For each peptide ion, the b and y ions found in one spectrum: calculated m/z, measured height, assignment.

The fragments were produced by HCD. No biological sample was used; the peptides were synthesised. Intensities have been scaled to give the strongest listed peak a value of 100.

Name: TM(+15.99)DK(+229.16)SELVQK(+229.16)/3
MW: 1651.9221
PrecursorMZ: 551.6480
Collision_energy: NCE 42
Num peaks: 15
249.090 9 b2
361.191 9 b4^2
364.117 5 b3
376.276 70 y1
404.707 4 b5^2
469.229 3 b6^2
504.334 100 y2
603.403 52 y3
645.413 7 y7^2
702.927 6 y8^2
716.487 20 y4
721.375 2 b4
808.407 2 b5
932.561 3 y6
937.450 3 b6

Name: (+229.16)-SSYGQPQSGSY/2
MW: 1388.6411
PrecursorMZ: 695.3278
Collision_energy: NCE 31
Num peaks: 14
182.081 9 y1
269.113 7 y2
317.202 2 b1
404.234 3 b2
413.167 1 y4
541.225 1 y5
567.298 8 b3
624.319 12 b4
638.278 14 y6
752.378 100 b5
849.430 2 b6
977.489 16 b7
1064.521 5 b8
1121.542 2 b9

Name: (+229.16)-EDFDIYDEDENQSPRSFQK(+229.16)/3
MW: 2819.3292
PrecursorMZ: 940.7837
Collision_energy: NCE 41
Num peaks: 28
359.213 25 b1
376.276 24 y1
474.240 69 b2
496.298 9 y6^2
504.334 13 y2
539.814 2 y7^2
603.843 2 y8^2
621.308 9 b3
651.403 10 y3
660.865 8 y9^2
725.386 15 y10^2
736.335 100 b4
738.435 16 y4
782.899 3 y11^2
847.421 7 y12^2
849.419 27 b5
904.934 1 y13^2
986.466 2 y14^2
991.589 4 y6
1012.482 6 b6
1043.008 2 y15^2
1078.621 2 y7
1127.509 13 b7
1256.552 3 b8
1320.722 1 y9
1371.579 4 b9
1449.765 2 y10
1500.622 1 b10

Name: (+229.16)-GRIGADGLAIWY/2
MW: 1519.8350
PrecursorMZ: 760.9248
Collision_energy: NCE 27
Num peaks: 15
368.160 24 y2
400.235 38 b6^2
443.293 1 b2
481.245 2 y3
485.288 4 b8^2
520.806 34 b9^2
577.348 100 b10^2
613.398 1 b4
670.388 85 b11^2
722.387 4 y6
799.462 26 b6
969.568 4 b8
1040.605 16 b9
1153.689 42 b10
1339.768 1 b11

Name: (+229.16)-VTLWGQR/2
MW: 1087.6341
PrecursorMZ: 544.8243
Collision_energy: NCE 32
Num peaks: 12
175.119 91 y1
303.178 5 y2
329.239 62 b1
360.199 11 y3
430.286 37 b2
543.370 100 b3
546.278 22 y4
659.362 15 y5
729.450 61 b4
760.410 78 y6
786.471 39 b5
914.530 41 b6

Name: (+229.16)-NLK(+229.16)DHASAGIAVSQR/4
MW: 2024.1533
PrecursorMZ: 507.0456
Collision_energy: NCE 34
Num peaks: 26
175.119 14 y1
303.178 5 y2
356.219 45 b5^3
379.898 40 b6^3
390.210 45 y3
407.781 7 b3^2
408.908 52 b7^3
432.587 14 b8^3
451.594 79 b9^3
465.295 81 b4^2
489.278 52 y4
512.968 10 b11^3
533.824 52 b5^2
560.315 100 y5
561.323 24 y14^3
569.343 17 b6^2
612.859 10 b7^2
648.377 12 b8^2
673.399 17 y6
676.888 79 b9^2
730.421 29 y7
733.430 14 b10^2
768.949 7 b11^2
801.458 14 y8
888.490 19 y9
959.527 2 y10

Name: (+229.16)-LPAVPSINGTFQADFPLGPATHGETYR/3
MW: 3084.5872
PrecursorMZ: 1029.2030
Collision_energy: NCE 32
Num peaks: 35
175.119 8 y1
338.182 4 y2
343.254 38 b1
381.680 3 y6^2
439.230 5 y3
440.307 8 b2
511.344 15 b3
516.249 9 y9^2
544.760 22 y10^2
601.302 2 y11^2
610.413 100 b4
625.294 15 y5
649.828 35 y12^2
723.362 22 y13^2
762.353 12 y6
794.497 12 b6
816.394 3 y15^2
863.401 7 y7
880.424 2 y16^2
907.581 17 b7
934.438 3 y8
1021.624 12 b8
1031.490 32 y9
1078.646 4 b9
1088.512 24 y10
1179.693 8 b10
1201.596 8 y11
1238.598 4 y23^2
1298.649 41 y12
1326.762 5 b11
1445.717 9 y13
1454.820 3 b12
1560.744 6 y14
1631.781 4 y15
1640.885 3 b14

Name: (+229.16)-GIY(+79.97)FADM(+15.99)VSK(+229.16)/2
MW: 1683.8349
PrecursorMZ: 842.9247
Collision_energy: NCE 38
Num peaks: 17
287.192 70 b1
376.276 100 y1
400.276 64 b2
463.308 79 y2
562.376 33 y3
643.305 38 b3
709.412 15 y4
790.374 31 b4
824.439 6 y5
861.411 27 b5
895.476 6 y6
976.438 88 b6
1042.544 3 y7
1123.473 3 b7
1222.542 3 b8
1285.574 1 y8
1309.574 2 b9

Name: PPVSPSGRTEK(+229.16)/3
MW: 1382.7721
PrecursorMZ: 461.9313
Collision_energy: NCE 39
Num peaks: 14
195.113 3 b2
294.181 2 b3
376.276 7 y1
381.213 2 b4
410.248 1 y5^2
453.764 4 y6^2
502.290 37 y7^2
505.318 4 y2
545.806 100 y8^2
595.341 47 y9^2
606.366 7 y3
643.867 98 y10^2
1003.573 1 y7
1090.605 2 y8

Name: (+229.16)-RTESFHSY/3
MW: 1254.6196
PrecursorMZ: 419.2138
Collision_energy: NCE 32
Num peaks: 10
182.081 53 y1
269.113 33 y2
308.684 5 b3^2
352.200 29 b4^2
425.735 100 b5^2
494.264 41 b6^2
537.780 12 b7^2
616.362 6 b3
703.394 14 b4
850.462 34 b5

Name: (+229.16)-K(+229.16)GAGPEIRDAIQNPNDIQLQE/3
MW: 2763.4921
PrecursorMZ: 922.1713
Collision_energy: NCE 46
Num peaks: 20
148.060 27 y1
276.119 29 y2
358.247 16 b3^2
386.758 24 b4^2
499.805 85 b6^2
556.347 55 b7^2
587.428 69 b1
634.398 22 b8^2
644.450 31 b2
691.911 100 b9^2
715.487 25 b3
727.430 35 b10^2
772.508 25 b4
783.972 42 b11^2
848.001 47 b12^2
905.023 67 b13^2
998.604 45 b6
1010.571 13 b15^2
1068.084 40 b16^2
1111.688 11 b7

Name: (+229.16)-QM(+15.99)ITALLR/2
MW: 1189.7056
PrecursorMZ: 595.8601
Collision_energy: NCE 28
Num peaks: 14
175.119 100 y1
288.203 4 y2
358.229 33 b1
401.287 2 y3
472.324 7 y4
505.264 5 b2
573.372 11 y5
618.348 7 b3
686.456 9 y6
719.396 5 b4
790.433 14 b5
833.491 6 y7
903.517 24 b6
1016.601 16 b7